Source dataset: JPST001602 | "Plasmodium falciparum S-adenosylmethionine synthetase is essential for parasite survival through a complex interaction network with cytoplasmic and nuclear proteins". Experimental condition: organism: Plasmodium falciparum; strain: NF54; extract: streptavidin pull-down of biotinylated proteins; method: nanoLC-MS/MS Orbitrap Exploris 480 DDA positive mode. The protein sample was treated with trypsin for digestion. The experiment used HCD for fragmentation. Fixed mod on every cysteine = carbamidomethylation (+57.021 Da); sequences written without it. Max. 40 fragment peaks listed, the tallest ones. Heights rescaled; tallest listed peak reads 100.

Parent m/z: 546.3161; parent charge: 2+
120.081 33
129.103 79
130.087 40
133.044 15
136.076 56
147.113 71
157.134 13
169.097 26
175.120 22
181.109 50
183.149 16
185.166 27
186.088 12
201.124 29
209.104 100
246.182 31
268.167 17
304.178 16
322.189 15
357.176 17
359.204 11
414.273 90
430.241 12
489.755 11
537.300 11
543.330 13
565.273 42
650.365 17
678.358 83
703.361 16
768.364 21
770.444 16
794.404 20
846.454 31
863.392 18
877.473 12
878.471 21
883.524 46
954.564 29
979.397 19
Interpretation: HAIENIPAVK (confidence 0.99)
PTMs: none; Chemical formula: C49H82N14O14; Theoretical neutral mass: 1090.6135 Da; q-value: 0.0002; Order not shown by the fragments: E4-N5, P7-A8
Peaks accounted for:
mz,ion
129.103,y1-H2O
130.087,y1-NH3
147.113,y1
169.097,PA internal
181.109,a2
209.104,b2
246.182,y2
268.167,PAV internal
304.178,b3-H2O
322.189,b3
357.176,IEN internal
414.273,y4
565.273,b5
650.365,a6
678.358,b6
770.444,y7
846.454,b8
883.524,y8
954.564,y9